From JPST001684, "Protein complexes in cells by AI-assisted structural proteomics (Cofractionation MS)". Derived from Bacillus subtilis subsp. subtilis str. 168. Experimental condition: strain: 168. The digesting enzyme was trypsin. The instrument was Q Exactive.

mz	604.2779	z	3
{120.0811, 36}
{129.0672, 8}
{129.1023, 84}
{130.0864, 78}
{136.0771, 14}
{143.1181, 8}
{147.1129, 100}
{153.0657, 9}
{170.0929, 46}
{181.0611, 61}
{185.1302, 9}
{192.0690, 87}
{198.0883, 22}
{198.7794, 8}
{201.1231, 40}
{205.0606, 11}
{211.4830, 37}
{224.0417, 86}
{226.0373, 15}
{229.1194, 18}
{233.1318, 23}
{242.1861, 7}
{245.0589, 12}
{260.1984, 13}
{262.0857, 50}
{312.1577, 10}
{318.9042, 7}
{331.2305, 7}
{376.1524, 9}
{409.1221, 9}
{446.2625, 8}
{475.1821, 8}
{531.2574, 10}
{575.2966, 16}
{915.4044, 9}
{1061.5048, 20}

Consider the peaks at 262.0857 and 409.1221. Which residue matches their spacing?
The residue mass of methionine (M) with oxidation is 147.0354, which matches the gap of 147.0364.

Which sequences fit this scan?
  NM(ox)M(ox)IDIGADDKEDAIK, 99%

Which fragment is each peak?
y1-H2O = 129.1023; y1-NH3 = 130.0864; y1 = 147.1129; b2-CH4SO = 198.0883; y2-H2O = 242.1861; b2-NH3 = 245.0589; y2 = 260.1984; b2 = 262.0857; y3 = 331.2305; int(M(ox)ID) = 376.1524; b3 = 409.1221; y4 = 446.2625; y10++ = 531.2574; y5 = 575.2966; y10 = 1061.5048

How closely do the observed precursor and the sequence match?
Expected m/z 604.2781; deviation -0.3 ppm.

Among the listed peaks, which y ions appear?
y1, y2, y3, y4, y5 and y10.

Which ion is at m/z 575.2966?
m/z 575.2966 is labelled y5, which refers to the last 5 residues (EDAIK), charge 1+.